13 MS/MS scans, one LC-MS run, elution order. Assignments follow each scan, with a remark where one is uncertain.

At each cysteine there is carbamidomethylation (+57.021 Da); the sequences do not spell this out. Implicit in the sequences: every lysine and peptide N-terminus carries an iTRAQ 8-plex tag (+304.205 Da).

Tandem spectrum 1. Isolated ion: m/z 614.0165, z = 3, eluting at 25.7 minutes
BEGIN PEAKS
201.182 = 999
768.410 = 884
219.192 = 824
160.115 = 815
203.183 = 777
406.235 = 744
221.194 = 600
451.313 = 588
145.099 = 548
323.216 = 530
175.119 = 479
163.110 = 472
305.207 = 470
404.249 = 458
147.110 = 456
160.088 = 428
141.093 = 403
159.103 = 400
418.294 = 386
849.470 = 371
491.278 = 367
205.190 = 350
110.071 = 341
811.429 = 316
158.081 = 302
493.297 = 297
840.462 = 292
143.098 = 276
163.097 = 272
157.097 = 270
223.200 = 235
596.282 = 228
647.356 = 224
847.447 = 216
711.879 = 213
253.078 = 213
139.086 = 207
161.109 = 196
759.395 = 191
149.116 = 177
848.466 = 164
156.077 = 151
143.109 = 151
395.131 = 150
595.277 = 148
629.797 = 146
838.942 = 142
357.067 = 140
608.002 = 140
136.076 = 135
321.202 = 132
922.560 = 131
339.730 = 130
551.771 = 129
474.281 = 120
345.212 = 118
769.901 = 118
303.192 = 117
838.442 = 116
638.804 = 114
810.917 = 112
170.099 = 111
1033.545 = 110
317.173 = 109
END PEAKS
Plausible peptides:
  LEGTNVDEAKR (confidence 0.90)
Share of listed intensity explained: 10%
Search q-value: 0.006
Organism: Penaeus vannamei
Fragment matches: {"y1": 175.12, "y3^2": 339.73, "y4^2": 404.25, "y9^2": 647.36, "y10^2": 711.88, "b1": 418.29, "b7": 1033.55}

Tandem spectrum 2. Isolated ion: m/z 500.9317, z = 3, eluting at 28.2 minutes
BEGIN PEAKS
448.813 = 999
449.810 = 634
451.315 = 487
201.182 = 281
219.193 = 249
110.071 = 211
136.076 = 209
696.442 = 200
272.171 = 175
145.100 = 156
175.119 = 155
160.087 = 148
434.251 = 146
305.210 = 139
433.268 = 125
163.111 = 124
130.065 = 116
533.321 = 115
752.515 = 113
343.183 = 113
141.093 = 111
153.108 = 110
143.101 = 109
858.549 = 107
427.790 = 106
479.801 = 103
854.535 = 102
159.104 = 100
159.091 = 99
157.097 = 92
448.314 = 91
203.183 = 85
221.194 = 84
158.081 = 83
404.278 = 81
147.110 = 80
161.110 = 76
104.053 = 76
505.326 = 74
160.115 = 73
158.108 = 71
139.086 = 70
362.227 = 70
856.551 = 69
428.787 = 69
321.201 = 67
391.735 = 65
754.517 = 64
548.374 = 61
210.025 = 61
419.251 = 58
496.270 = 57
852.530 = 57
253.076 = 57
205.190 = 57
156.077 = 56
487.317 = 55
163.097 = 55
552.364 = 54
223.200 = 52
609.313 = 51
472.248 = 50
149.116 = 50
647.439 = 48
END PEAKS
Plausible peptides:
  EVIMDHAEPR (confidence 0.90)
Share of listed intensity explained: 15%
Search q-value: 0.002
Organism: Penaeus vannamei
Fragment matches: {"y1": 175.12, "y2": 272.17, "y4": 472.25, "y5": 609.31, "b1": 434.25, "b2": 533.32, "a2": 505.33, "imm M": 104.05, "imm H": 110.07, "intact tag": 305.21}

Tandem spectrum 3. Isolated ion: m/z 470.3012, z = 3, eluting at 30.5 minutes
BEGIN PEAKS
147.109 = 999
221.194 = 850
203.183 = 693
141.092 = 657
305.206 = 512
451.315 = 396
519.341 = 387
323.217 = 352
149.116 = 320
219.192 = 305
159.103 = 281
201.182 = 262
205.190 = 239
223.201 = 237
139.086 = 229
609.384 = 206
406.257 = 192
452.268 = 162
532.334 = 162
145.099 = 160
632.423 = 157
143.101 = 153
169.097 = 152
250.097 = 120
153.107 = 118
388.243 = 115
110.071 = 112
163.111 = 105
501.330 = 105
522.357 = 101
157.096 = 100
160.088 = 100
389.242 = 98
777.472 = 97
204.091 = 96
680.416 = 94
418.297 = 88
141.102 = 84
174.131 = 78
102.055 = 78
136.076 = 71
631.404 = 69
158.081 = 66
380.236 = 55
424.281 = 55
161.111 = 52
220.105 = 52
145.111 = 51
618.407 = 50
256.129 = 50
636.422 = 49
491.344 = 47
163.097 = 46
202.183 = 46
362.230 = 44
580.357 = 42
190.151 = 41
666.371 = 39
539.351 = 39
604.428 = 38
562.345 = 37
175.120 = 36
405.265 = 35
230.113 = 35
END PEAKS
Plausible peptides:
  TIIPASAK (confidence 0.99)
Share of listed intensity explained: 18%
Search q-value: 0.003
Organism: Penaeus vannamei
Fragment matches: {"y1": 451.32, "y2": 522.36, "y3": 609.38, "y4": 680.42, "y5": 777.47, "y5^2": 389.24, "b1": 406.26, "b2": 519.34, "b3": 632.42, "y5-18^2": 380.24, "b2-18": 501.33, "a2": 491.34, "a3": 604.43}

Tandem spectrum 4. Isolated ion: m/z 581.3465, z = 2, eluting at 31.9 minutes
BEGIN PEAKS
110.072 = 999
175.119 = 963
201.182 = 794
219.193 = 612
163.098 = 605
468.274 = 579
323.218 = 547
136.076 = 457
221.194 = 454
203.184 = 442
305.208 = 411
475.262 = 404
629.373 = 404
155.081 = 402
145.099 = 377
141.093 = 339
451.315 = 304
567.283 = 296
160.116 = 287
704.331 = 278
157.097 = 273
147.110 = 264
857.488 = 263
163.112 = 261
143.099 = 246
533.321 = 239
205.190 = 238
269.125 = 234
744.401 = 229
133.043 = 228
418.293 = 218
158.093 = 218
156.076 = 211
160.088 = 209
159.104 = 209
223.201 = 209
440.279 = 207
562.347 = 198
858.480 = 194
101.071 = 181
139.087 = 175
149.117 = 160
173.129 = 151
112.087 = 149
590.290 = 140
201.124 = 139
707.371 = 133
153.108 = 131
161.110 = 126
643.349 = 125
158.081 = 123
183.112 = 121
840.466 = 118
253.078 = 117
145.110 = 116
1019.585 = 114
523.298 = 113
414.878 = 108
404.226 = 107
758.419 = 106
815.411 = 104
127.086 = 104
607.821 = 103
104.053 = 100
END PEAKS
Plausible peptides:
  IDLQVNR (confidence 0.80)
Fragment matches: {"y1": 175.12, "y5": 629.37, "y6": 744.40, "b1": 418.29, "b2": 533.32, "y1-17": 158.09, "imm Q": 101.07, "imm R-17": 112.09}

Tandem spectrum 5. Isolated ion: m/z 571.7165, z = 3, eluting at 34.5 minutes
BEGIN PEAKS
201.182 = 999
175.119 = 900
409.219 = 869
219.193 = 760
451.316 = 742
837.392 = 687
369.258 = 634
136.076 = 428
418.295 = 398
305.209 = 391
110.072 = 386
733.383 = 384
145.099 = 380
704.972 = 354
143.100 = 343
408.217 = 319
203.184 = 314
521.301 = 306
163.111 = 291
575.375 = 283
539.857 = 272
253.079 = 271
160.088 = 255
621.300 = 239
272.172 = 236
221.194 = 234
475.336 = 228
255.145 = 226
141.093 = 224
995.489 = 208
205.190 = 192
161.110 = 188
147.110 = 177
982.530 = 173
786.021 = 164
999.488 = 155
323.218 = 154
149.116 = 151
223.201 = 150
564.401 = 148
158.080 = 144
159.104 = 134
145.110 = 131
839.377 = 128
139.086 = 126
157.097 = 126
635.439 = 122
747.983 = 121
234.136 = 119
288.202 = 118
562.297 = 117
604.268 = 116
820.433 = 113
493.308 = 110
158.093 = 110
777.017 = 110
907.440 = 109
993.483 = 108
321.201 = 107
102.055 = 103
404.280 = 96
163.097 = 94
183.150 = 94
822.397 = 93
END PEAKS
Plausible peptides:
  KVLEAIK (confidence 0.90)
Share of listed intensity explained: 15%
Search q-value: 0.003
Fragment matches: {"y1": 451.32, "y2": 564.40, "y3": 635.44, "b1^2": 369.26, "b3^2": 475.34, "b4^2": 539.86, "b5^2": 575.38, "imm E": 102.06}

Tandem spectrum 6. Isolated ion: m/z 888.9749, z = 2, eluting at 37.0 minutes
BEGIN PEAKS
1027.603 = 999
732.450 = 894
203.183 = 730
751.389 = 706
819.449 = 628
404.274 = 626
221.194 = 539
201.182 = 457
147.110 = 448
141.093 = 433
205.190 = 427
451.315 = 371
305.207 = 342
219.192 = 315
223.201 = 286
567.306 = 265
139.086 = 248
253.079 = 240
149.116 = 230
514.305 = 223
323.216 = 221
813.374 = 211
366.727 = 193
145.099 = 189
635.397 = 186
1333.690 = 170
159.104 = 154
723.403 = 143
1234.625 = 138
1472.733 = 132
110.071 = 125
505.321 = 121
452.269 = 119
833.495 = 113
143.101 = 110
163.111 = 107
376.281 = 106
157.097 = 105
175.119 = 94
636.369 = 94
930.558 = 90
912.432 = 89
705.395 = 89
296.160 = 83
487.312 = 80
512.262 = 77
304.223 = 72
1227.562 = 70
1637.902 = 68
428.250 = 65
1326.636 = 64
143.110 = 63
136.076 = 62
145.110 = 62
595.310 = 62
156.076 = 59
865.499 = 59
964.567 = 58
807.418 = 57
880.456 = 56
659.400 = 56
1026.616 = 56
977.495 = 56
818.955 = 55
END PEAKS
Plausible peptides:
  FDMDVSNNVK (confidence 0.90)
Share of listed intensity explained: 9%
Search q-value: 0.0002
Organism: Penaeus vannamei
Fragment matches: {"y1": 451.32, "y5": 865.50, "y6": 964.57, "b2": 567.31, "b4": 813.37, "b5": 912.43, "b8": 1227.56, "b9": 1326.64, "prec-17^2": 880.46}

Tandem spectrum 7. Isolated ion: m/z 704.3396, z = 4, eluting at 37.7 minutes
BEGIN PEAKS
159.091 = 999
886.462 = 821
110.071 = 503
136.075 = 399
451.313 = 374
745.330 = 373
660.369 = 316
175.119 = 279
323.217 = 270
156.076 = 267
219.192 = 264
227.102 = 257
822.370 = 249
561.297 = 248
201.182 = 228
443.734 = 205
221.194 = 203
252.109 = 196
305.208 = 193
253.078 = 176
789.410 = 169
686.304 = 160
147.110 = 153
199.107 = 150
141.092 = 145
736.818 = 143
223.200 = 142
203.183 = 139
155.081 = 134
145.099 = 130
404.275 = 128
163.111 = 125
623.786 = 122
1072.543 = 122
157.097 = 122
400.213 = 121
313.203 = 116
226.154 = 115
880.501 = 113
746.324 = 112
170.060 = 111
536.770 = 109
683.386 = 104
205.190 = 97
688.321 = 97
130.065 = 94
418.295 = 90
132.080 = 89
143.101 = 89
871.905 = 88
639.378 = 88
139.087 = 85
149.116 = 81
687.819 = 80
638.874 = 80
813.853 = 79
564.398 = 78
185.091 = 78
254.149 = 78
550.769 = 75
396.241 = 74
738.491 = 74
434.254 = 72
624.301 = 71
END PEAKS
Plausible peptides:
  NHNTMGTADQDPGVWPEVGEISR (confidence 0.90)
Share of listed intensity explained: 51%
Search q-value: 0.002
Organism: Penaeus vannamei
Fragment matches: {"y1": 175.12, "y5": 561.30, "y6": 660.37, "y7": 789.41, "y8": 886.46, "y8^2": 443.73, "y9": 1072.54, "y9^2": 536.77, "b9^2": 623.79, "b10^2": 687.82, "b11^2": 745.33, "b13^2": 822.37, "b14^2": 871.91, "b11-17^2": 736.82, "b13-17^2": 813.85, "int. PG": 155.08, "int. GV": 157.10, "int. PE-28": 199.11, "int. PE": 227.10, "int. HN": 252.11, "int. PGV": 254.15, "imm H": 110.07, "imm W": 159.09, "b10^2 13C": 688.32}

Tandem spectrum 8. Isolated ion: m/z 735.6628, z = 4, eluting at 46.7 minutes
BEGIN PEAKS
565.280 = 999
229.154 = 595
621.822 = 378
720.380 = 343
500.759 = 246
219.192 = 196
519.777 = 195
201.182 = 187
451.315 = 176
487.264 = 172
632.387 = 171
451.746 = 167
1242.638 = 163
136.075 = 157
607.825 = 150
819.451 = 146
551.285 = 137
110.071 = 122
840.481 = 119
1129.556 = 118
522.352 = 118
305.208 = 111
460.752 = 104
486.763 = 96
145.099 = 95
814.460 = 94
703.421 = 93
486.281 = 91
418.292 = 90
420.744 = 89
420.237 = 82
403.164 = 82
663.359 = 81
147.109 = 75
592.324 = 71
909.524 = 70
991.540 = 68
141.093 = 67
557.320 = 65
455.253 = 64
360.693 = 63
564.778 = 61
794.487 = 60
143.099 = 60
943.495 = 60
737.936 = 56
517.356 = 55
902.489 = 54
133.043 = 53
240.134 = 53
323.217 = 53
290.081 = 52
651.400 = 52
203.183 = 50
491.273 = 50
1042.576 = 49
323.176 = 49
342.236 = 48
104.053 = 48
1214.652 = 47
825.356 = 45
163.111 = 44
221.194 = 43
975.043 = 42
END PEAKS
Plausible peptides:
  DATAGVTAMTEIKVEYEAK (confidence 0.99)
Share of listed intensity explained: 24%
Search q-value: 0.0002
Organism: Penaeus vannamei
Fragment matches: {"y1": 451.32, "y2": 522.35, "y3": 651.40, "y4": 814.46, "y5": 943.50, "y6": 1042.58, "y7^2": 737.94, "y8^2": 794.49, "y10^2": 909.52, "y11^2": 975.04, "b1": 420.24, "b2": 491.27, "b3": 592.32, "b4": 663.36, "b5": 720.38, "b6": 819.45, "b8": 991.54, "b7-18": 902.49, "imm M": 104.05, "imm Y": 136.08}

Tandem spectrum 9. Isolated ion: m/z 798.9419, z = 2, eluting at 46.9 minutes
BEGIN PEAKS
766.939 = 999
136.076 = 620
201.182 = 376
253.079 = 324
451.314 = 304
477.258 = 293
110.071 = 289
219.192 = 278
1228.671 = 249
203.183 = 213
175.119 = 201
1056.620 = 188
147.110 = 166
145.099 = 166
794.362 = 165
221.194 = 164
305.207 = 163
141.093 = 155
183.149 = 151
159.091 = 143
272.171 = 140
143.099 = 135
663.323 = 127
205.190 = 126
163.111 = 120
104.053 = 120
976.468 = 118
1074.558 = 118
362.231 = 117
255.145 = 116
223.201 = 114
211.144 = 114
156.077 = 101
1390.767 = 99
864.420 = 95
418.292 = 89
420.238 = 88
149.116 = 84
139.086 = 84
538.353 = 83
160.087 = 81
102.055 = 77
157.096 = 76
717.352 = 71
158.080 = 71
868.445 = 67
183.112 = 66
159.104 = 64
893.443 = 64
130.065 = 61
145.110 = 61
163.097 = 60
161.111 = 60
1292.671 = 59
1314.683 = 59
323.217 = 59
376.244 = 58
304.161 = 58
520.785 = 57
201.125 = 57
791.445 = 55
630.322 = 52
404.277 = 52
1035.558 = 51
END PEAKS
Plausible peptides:
  GDGASM[Oxidation]FILLPR (confidence 0.90)
Share of listed intensity explained: 23%
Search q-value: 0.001
Organism: Penaeus vannamei
Fragment matches: {"y1": 175.12, "y2": 272.17, "b1": 362.23, "b2": 477.26, "y2-17": 255.15, "y10-64": 1056.62, "prec-64^2": 766.94, "imm M": 104.05}

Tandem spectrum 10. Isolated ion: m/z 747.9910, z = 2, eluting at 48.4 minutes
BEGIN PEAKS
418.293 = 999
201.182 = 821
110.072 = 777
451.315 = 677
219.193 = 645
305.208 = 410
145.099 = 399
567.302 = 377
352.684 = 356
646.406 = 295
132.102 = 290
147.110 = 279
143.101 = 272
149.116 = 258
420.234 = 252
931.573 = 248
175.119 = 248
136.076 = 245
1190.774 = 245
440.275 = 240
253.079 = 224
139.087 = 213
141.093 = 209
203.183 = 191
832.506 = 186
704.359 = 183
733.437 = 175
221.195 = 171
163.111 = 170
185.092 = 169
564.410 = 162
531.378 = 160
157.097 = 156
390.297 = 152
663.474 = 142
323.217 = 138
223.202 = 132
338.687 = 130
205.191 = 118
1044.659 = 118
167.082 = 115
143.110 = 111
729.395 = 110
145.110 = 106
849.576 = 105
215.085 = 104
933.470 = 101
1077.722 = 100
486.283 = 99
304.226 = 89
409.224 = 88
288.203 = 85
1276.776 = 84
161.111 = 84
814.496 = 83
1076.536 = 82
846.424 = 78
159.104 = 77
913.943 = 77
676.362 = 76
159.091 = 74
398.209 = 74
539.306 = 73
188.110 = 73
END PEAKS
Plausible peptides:
  LLDSVVIK (confidence 0.99)
Share of listed intensity explained: 24%
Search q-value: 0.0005
Fragment matches: {"y1": 451.32, "y3": 663.47, "y5": 849.58, "b1": 418.29, "b2": 531.38, "b3": 646.41, "b4": 733.44, "b5": 832.51, "b6": 931.57, "b7": 1044.66, "b5-18": 814.50, "a1": 390.30}

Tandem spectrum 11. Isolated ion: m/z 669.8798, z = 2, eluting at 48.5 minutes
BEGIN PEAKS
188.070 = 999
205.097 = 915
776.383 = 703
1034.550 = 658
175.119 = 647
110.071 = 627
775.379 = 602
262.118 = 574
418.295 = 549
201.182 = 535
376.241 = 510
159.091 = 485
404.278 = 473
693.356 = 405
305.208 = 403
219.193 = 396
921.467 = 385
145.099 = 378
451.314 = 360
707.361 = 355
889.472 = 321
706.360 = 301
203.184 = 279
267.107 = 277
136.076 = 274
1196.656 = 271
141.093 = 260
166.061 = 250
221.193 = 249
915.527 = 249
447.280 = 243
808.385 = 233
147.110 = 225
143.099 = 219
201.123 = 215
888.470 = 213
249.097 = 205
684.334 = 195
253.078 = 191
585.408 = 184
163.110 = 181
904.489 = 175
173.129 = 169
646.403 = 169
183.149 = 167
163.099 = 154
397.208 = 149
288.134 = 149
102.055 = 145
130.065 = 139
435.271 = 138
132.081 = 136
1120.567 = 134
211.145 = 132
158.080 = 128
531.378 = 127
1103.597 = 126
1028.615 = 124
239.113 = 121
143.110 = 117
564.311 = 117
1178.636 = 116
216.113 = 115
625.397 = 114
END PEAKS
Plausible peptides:
  LIDEEFLR (confidence 0.99)
Share of listed intensity explained: 16%
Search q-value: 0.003
Organism: Penaeus vannamei
Fragment matches: {"y1": 175.12, "y3": 435.27, "y4": 564.31, "y5": 693.36, "y6": 808.39, "y7": 921.47, "b1": 418.30, "b2": 531.38, "b3": 646.40, "b5": 904.49, "imm E": 102.06}

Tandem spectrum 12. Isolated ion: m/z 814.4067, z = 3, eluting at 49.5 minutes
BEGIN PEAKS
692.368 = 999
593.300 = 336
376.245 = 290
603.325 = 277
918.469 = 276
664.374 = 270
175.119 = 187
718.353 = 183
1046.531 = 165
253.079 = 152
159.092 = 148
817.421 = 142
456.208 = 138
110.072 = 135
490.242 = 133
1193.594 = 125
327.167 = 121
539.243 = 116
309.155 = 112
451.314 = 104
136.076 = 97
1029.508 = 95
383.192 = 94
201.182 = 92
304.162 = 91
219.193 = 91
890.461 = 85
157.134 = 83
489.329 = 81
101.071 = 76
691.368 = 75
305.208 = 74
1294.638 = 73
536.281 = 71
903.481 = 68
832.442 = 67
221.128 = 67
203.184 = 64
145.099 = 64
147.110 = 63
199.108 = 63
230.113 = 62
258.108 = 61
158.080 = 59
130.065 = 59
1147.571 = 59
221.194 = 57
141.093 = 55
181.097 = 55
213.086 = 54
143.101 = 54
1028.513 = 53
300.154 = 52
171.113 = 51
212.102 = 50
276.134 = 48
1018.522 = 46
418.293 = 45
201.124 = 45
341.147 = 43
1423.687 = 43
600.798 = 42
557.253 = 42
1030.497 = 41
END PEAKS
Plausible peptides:
  ACGVPTQETFQTVDLWER (confidence 0.99)
Share of listed intensity explained: 70%
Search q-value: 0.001
Organism: Penaeus vannamei
Fragment matches: {"y1": 175.12, "y2": 304.16, "y3": 490.24, "y4": 603.33, "y5": 718.35, "y6": 817.42, "y7": 918.47, "y8": 1046.53, "y9": 1193.59, "y10": 1294.64, "y11": 1423.69, "b1": 376.25, "b2": 536.28, "b3": 593.30, "b4": 692.37, "b6": 890.46, "b7": 1018.52, "b8": 1147.57, "y8-18": 1028.51, "y8-17": 1029.51, "a4": 664.37, "int. PT-28": 171.11, "int. PT-18": 181.10, "int. PT": 199.11, "int. TV": 201.12, "int. TQ-18": 212.10, "int. TQ": 230.11, "int. QE": 258.11, "int. FQ": 276.13, "int. PTQ-18": 309.16, "int. PTQ": 327.17, "int. PTQE": 456.21, "int. PTQET": 557.25, "imm Q": 101.07, "imm W": 159.09}

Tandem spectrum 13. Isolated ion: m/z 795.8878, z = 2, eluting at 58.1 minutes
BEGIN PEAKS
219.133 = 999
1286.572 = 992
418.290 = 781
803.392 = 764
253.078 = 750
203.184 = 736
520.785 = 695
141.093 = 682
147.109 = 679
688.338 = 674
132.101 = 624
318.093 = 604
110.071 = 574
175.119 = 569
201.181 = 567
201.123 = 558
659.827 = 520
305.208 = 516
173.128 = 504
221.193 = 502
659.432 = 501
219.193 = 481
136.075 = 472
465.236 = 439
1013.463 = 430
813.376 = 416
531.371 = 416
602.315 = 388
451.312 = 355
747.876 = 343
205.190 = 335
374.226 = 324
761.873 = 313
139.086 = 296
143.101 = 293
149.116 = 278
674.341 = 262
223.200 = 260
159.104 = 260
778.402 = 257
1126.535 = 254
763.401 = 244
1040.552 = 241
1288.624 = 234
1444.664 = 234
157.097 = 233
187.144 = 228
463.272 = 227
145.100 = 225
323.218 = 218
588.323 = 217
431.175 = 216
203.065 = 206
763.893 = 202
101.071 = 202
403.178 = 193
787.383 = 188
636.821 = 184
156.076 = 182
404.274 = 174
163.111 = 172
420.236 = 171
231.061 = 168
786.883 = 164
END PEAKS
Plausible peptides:
  CIAEHQVCNR (confidence 0.90)
Share of listed intensity explained: 14%
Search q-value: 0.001
Fragment matches: {"y1": 175.12, "y6": 813.38, "y8": 1013.46, "y9": 1126.54, "b1": 465.24, "b4": 778.40, "prec-18^2": 786.88, "prec-17^2": 787.38, "imm Q": 101.07, "imm H": 110.07}

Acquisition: The sample was prepared from Penaeus vannamei. The sample: material: hepatopancreas; treatment: white spot syndrome virus infection; time: 12 h post infection. The digest was prepared with trypsin. Instrument for these spectra: Q Exactive HF.